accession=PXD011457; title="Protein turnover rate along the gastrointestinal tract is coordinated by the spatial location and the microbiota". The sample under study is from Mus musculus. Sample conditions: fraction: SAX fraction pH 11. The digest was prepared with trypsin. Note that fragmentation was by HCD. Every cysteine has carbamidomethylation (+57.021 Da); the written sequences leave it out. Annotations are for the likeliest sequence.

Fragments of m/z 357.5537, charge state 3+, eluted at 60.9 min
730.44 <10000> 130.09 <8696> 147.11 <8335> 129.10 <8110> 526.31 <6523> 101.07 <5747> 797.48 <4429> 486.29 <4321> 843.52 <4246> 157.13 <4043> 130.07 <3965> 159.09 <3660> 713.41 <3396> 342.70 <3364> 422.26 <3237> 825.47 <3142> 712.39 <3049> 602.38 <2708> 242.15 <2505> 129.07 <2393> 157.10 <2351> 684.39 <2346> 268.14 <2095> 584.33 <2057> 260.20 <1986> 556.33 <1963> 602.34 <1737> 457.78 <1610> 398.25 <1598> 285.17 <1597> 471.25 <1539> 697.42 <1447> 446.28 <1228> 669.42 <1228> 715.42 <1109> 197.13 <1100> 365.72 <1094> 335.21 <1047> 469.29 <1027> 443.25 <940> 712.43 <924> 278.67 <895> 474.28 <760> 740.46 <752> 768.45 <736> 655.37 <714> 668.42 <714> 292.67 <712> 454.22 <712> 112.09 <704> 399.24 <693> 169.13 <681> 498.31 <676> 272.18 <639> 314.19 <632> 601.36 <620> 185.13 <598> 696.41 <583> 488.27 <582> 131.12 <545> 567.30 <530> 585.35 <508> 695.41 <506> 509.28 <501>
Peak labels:
mz,ion
101.07,Imm-Q
112.09,Imm-R-NH3
129.07,int. GA
129.10,a2+
130.09,y1-NH3+
147.11,y1+
157.10,b2+
157.13,int. AI-CO
159.09,Imm-W
185.13,int. AI
242.15,int. IQ
260.20,y2+
285.17,int. QR
365.72,y5++
398.25,int. IQR
422.26,y6++
446.28,y3+
457.78,y7++
469.29,int. AIQR
471.25,int. QRW
486.29,y8++
584.33,int. IQRW
585.35,y4-NH3+
602.38,y4+
713.41,y5-NH3+
730.44,y5+
843.52,y6+
Top candidate: VGAIQRWLK (firm)
Modified residues: none; Mass error: -0.4 ppm; Share of listed intensity explained: 62%; Bonds covered: 8 of 8; Source protein: Endoplasmic reticulum resident protein 29 (Erp29, P57759); Position in protein: 140-148; Measured neutral mass: 1069.639 Da; Residues whose order the peaks leave open: none